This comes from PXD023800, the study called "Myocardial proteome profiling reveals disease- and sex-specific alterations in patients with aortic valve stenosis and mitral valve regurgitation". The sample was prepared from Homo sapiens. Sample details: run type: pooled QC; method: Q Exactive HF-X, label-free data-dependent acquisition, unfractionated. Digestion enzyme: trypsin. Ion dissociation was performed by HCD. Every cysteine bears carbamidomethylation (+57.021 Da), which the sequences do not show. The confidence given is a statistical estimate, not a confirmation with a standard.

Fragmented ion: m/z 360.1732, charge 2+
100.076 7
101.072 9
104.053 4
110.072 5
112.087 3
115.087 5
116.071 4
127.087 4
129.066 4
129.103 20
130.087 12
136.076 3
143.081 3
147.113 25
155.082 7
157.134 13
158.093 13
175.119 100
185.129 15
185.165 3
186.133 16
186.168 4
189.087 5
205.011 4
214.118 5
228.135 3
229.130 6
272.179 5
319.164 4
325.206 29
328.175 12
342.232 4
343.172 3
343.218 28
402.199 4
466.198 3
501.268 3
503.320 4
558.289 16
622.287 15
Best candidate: PGVM(ox)GDK
Est. probability: 99%
Intensity explained: 30%; Bonds covered: 5 of 6; Protein match: Laminin subunit gamma-1 (LAMC1, P11047); Position in protein: 420-426
Marked peaks: Imm-M 104.053, a2 127.087, y1-H2O 129.103, y1-NH3 130.087, y1 147.113, b2 155.082, y3 319.164, p-CH4SO^2+ 328.175, y4-CH4SO 402.199, y4 466.198, y5-CH4SO 501.268, y6-CH4SO 558.289, y6 622.287